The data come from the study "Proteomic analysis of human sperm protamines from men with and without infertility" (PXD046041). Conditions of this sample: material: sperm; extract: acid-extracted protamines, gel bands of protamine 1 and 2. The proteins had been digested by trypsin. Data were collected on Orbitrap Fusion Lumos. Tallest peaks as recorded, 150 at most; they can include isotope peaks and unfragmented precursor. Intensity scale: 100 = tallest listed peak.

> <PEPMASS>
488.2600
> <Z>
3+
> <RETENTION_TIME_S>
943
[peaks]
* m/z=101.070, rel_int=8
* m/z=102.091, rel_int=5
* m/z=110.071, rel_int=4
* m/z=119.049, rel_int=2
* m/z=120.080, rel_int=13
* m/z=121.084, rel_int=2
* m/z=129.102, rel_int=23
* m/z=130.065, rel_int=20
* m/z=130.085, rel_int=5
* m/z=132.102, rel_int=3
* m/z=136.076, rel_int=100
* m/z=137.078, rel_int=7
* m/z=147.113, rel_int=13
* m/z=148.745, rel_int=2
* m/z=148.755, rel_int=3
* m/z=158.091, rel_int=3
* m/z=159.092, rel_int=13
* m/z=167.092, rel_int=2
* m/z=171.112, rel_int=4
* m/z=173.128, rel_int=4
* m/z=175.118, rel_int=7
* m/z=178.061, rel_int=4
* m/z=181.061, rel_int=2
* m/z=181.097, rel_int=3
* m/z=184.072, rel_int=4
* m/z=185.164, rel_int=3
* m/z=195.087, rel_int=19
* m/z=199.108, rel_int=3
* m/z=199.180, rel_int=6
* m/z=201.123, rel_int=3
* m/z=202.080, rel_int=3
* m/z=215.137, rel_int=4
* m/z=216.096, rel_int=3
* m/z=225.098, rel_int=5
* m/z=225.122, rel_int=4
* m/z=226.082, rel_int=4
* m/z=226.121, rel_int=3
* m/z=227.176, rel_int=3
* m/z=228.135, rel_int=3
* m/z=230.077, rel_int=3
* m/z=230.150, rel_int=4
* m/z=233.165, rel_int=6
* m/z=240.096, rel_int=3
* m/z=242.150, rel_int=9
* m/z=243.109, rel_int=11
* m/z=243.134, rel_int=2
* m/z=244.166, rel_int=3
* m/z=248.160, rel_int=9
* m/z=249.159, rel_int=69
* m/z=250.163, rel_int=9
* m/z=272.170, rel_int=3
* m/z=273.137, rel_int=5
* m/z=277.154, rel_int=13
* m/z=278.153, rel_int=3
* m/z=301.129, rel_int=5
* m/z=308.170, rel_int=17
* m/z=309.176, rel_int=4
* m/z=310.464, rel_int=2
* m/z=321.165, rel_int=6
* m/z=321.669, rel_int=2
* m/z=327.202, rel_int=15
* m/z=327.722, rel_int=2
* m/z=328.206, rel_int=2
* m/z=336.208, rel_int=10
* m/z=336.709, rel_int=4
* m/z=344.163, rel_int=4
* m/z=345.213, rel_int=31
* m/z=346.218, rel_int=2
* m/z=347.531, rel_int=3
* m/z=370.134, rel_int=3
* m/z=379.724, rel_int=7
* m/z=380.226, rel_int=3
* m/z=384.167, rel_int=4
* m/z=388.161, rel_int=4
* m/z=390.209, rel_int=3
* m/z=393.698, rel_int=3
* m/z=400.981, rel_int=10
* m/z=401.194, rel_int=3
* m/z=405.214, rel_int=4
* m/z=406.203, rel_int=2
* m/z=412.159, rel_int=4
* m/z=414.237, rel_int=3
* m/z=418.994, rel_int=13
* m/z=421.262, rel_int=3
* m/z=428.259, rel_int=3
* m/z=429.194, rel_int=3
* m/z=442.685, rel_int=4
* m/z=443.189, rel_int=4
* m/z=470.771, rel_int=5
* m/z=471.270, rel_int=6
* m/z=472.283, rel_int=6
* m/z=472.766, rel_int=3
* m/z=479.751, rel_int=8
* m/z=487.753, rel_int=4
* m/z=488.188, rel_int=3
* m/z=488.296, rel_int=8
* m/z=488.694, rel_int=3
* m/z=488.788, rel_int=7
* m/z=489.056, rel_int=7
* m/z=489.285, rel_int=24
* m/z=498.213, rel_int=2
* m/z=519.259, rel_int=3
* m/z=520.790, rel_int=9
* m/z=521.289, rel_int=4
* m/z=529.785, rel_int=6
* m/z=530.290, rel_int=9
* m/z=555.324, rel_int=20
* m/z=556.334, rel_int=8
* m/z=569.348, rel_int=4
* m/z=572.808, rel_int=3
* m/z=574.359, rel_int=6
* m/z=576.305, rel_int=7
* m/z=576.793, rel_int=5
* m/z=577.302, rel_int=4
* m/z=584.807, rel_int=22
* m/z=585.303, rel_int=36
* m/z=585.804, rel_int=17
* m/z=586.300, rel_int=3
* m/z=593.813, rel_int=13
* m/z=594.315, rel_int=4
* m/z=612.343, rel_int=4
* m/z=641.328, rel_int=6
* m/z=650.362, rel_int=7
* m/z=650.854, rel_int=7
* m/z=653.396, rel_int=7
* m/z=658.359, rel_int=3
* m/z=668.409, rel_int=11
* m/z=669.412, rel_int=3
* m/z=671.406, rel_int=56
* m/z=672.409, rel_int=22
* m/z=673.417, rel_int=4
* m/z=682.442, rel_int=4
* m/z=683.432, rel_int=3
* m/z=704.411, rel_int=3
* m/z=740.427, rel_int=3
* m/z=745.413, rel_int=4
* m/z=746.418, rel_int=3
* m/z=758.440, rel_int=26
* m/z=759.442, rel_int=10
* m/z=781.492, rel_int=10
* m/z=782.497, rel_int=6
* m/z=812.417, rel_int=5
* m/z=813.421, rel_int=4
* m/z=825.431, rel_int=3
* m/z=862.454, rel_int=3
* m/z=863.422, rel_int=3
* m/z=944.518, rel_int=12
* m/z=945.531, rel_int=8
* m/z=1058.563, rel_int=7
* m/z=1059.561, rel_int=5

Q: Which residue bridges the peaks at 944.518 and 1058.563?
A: Gap 114.045: asparagine (N), residue mass 114.043.

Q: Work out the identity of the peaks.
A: 101.070 [immonium Q] | 129.102 [y1-18] | 130.085 [y1-17] | 136.076 [immonium Y] | 137.078 [immonium Y isotope] | 147.113 [y1] | 159.092 [immonium W] | 171.112 [int. PT-28] | 181.097 [int. PT-18] | 199.108 [int. PT] | 230.150 [y2-18] | 242.150 [int. LQ] | 243.109 [int. QN] | 248.160 [y2] | 249.159 [a2] | 250.163 [a2 isotope] | 273.137 [int. NW-28] | 277.154 [b2] | 301.129 [int. NW] | 327.202 [y3-18] | 328.206 [y3-18 isotope] | 336.208 [y6(2+)] | 336.709 [y6(2+) isotope] | 345.213 [y3] | 346.218 [y3 isotope] | 379.724 [y7(2+)] | 380.226 [y7(2+) isotope] | 388.161 [int. NWS] | 405.214 [b3] | 414.237 [int. SPTK] | 472.766 [y8(2+)] | 519.259 [b4] | 529.785 [y9(2+)] | 574.359 [y5] | 584.807 [y10-18(2+)] | 585.303 [y10-17(2+)] | 585.804 [y10-17(2+) isotope] | 593.813 [y10(2+)] | 594.315 [y10(2+) isotope] | 650.362 [y11(2+)] | 653.396 [y6-18] | 671.406 [y6] | 672.409 [y6 isotope] | 673.417 [y6 2nd isotope] | 740.427 [y7-18] | 758.440 [y7] | 759.442 [y7 isotope] | 944.518 [y8] | 1058.563 [y9] | 1059.561 [y9 isotope]

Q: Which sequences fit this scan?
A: YLQNWSPTKPTK [firm]
Further peaks fit a co-eluting peptide: GHLLPSVPR [z=2] - 175.118 [y1] | 195.087 [b2] | 272.170 [y2] | 308.170 [b3] | 555.324 [y5] | 668.409 [y6] | 704.411 [b7] | 781.492 [y7]